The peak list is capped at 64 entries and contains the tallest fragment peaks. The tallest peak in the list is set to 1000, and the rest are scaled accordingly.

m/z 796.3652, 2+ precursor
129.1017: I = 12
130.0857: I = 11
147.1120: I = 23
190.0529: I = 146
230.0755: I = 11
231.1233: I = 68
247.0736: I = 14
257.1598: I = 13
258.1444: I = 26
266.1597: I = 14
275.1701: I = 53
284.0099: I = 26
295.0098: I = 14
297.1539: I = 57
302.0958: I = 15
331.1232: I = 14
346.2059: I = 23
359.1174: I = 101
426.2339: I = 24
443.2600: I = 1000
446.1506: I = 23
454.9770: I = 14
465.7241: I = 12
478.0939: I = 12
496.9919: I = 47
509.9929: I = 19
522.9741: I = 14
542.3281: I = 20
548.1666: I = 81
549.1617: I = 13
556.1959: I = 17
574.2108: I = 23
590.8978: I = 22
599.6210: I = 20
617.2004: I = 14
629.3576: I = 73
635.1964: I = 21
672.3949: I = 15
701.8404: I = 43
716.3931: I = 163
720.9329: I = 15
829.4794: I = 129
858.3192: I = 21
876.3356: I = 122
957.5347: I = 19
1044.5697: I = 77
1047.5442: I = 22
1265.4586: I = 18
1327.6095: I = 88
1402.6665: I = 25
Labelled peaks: 147.1120 [y1]; 275.1701 [y2]; 346.2059 [y3]; 443.2600 [y4]; 542.3281 [y5]; 629.3576 [y6]; 716.3931 [y7]; 829.4794 [y8]; 957.5347 [y9]; 1044.5697 [y10]; 548.1666 [b5]; 635.1964 [b6]; 876.3356 [b8]; 129.1017 [y1-18]; 130.0857 [y1-17]; 257.1598 [y2-18]; 258.1444 [y2-17]; 426.2339 [y4-17]; 617.2004 [b6-18]; 297.1539 [internal-PAQ]
Likeliest peptide: (carb)-M(ox)GNGESQLSSVPAQK
Posterior probability: 0.90
Theoretical neutral mass: 1590.7308 Da; Precursor mass error: -9.4 ppm; Matched intensity: 68%; Cleavages seen: 10 of 14; Species: Homo sapiens; Precursor neutral mass: 1590.716 Da

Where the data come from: The sample comes from Homo sapiens. Digestion was done with trypsin. Fragmentation method: HCD.